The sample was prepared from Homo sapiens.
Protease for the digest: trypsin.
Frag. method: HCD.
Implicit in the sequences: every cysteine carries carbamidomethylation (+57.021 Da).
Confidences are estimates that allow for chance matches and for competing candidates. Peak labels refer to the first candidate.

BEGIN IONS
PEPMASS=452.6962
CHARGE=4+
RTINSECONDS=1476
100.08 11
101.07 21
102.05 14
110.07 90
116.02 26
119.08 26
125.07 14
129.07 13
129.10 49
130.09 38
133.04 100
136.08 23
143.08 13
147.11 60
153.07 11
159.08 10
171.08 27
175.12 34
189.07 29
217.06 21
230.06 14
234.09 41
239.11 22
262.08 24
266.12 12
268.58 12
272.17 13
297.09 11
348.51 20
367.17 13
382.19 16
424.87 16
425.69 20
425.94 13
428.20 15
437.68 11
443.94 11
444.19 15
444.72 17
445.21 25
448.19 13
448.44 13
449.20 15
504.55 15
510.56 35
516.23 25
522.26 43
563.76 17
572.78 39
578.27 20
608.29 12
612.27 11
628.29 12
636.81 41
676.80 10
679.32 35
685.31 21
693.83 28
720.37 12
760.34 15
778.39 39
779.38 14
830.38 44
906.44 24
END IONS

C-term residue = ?
Lysine, i.e. K.

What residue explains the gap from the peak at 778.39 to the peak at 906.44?
The gap comes to 128.05. The residue that fits is glutamine (Q), residue mass 128.06.

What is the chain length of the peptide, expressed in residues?
15 residues long.

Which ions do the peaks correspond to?
133.04: a1, 110.07: imm H, 147.11: y1, 129.10: y1-H2O, 522.26: y8(2+), 234.09: a2, 636.81: y11(2+), 778.39: y6, 572.78: y9(2+), 130.09: y1-NH3, 679.32: y5, 693.83: y12(2+), 445.21: y7-NH3(2+), 516.23: y13(3+), 262.08: b2, 906.44: y7, 239.11: TH internal, 101.07: imm Q, 685.31: y12-NH3(2+), 578.27: y4, 348.51: y8(3+), 444.72: y7-H2O(2+), 424.87: y11(3+), 382.19: y9(3+), 448.19: parent-H2O(4+), 448.44: parent-NH3(4+), 129.07: GA internal, 367.17: THQ internal, 608.29: y10(2+), 628.29: y11-NH3(2+), 266.12: HQ internal

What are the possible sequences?
CTCNGATHQVTCRDK, firm, 99%

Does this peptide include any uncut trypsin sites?
The chain stayed uncut after R13, which makes 1.

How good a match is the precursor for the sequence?
m/z (calc) = 452.6963; error = -0.2 ppm.

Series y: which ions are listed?
y1, y4, y5, y6, y7, y8, y9, y10, y11, y12 and y13.

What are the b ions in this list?
b2.